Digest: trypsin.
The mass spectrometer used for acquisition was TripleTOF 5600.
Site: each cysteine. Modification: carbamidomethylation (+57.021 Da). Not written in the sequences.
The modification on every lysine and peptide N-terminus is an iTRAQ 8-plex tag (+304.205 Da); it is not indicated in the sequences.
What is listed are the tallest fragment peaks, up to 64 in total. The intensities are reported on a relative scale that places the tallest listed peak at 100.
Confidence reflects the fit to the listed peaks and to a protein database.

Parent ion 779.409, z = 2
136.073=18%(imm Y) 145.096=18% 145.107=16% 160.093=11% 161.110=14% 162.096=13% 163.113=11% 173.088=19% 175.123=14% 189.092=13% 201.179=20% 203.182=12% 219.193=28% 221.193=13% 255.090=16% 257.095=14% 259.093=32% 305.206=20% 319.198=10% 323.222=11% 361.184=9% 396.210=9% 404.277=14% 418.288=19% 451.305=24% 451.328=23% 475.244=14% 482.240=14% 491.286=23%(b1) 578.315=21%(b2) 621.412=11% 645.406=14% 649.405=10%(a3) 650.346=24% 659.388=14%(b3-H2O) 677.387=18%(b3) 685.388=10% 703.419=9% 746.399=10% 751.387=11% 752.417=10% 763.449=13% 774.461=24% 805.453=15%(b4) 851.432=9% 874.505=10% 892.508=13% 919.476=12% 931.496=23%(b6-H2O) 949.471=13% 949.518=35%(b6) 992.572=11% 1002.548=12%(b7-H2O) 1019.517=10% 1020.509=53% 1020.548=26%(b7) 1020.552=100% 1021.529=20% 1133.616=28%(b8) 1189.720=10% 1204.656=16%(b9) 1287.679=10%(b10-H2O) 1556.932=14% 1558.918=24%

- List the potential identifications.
  1. WSVQSGAIATAY (high, 99%)

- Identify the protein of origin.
  Legume lectin domain-containing protein (Ahy_A07g036504, A0A445CGB9), residues 158 to 169; the same sequence is also encoded elsewhere (other genes: 1).